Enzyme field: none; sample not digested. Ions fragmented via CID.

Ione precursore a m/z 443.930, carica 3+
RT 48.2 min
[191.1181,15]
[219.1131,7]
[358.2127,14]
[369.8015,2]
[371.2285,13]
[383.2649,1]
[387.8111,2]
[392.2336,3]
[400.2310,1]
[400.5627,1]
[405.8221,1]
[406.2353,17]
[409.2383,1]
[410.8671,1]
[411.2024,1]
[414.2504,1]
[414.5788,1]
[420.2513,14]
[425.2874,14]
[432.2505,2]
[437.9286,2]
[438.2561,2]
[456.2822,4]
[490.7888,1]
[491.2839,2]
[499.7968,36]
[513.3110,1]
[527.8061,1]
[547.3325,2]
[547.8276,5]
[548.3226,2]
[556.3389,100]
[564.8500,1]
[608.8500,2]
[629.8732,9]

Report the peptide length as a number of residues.
Residues: 11.

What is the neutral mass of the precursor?
The value is 1328.768 Da, the product of (m/z − 1.00728) and 3.

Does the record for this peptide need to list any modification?
Nope.

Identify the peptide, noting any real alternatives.
- AFLSKRNPRQI (firm)

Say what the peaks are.
m/z 513.3110: y4
m/z 392.2336: y6 2+
m/z 456.2822: y7 2+
m/z 499.7968: y8 2+
m/z 556.3389: y9 2+
m/z 371.2285: y9 3+
m/z 629.8732: y10 2+
m/z 420.2513: y10 3+
m/z 219.1131: b2
m/z 409.2383: b7 2+
m/z 490.7888: y8-H2O 2+
m/z 491.2839: y8-NH3 2+
m/z 547.8276: y9-NH3 2+
m/z 400.2310: b7-H2O 2+
m/z 191.1181: a2
m/z 437.9286: p-H2O 3+
m/z 438.2561: p-NH3 3+